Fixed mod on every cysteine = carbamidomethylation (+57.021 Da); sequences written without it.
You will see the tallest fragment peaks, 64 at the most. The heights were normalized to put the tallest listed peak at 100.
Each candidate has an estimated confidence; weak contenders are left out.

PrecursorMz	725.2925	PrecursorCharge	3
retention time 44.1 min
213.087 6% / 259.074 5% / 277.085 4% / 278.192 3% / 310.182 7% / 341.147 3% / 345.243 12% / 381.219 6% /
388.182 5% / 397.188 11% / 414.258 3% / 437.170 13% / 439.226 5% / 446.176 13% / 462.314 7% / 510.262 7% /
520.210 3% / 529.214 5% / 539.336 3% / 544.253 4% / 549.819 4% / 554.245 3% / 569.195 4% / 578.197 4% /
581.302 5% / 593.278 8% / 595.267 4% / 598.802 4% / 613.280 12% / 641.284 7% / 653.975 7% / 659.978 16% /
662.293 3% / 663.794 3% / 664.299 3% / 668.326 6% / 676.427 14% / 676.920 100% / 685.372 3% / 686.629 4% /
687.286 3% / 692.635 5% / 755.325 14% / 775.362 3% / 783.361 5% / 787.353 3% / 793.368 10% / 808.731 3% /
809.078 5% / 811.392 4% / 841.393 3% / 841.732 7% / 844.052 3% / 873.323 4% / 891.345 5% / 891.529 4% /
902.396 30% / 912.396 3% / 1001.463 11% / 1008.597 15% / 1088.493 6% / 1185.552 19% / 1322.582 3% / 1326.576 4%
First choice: ER(+6)DHS(ph)PT(ph)PSVFNSDEER(+6) - firm
Mass error: +0.2 ppm; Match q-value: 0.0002; Source protein: Pre-mRNA 3'-end-processing factor FIP1 (FIP1L1, Q6UN15); Organism: Homo sapiens; Neutral mass: 2172.856 Da; Order not shown by the fragments: E1-H4, S5-T7, E16-R17
Fragment assignments: y7 (902.396) | y10 (1185.552) | y6 (755.325) | b7-H3PO4++ (446.176) | b5-H3PO4 (613.280) | y8 (1001.463) | y10++ (593.278) | y5 (641.284) | y2 (310.182) | y9 (1088.493) | b7-H3PO4 (891.345) | precursor-H3PO4+++ (692.635) | y3 (439.226) | b4 (544.253) | b9-H2O++ (578.197) | y4 (554.245)

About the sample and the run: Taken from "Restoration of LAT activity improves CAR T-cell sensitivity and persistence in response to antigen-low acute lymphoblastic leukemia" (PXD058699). The sample analysed here came from Homo sapiens. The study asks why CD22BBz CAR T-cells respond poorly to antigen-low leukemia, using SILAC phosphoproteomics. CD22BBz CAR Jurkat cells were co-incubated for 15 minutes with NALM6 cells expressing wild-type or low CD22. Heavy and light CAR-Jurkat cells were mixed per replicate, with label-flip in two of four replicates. Conditions of this sample: strain: Jurkat (CD22BBz CAR clone) co-incubated with NALM6; material: cells; time: 15 min co-incubation; extract: phosphopeptides (TiO2 and Fe-NTA enrichment); fraction: high pH fraction 6. Proteins were digested with trypsin. The mass spectrometer used was Q Exactive HF-X, with HCD as the fragmentation method.